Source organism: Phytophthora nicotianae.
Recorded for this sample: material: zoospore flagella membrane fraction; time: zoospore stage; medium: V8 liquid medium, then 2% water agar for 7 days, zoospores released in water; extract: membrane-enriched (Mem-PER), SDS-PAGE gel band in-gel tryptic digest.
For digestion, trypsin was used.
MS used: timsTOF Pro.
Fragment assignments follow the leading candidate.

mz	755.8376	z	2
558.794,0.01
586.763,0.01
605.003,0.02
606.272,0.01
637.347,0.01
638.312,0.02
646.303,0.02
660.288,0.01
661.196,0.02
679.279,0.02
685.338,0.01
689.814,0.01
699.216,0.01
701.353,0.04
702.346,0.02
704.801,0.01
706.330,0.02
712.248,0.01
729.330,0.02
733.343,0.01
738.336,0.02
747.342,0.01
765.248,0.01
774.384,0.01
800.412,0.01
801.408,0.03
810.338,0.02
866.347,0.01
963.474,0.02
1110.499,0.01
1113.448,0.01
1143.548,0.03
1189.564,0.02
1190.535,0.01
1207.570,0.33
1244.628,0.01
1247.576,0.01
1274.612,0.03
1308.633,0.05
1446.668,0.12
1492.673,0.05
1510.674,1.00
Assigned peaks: y6 at 701.353; y7 +V at 800.412; y8 +Y at 963.474; y9 +M[+15.9949] at 1110.499; y10 +P at 1207.570; y11 +T at 1308.633; b7 at 810.338; b10 +M[+15.9949]GV at 1113.448; y6-CH4SO at 637.347; y10-NH3 at 1190.535; y11-NH3 2+ at 646.303; y12-NH3 2+ at 689.814; parent at 1510.674
Candidate: DSTPM[+15.9949]YVM[+15.9949]GVNHK
Confidence: 0.99
Modifications: oxidation on M5 and oxidation on M8 | Elemental formula: C63H99N17O22S2 | Explained intensity: 72% | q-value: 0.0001 | Stretches of unproven order: D1-S2, M8-V10, N11-K13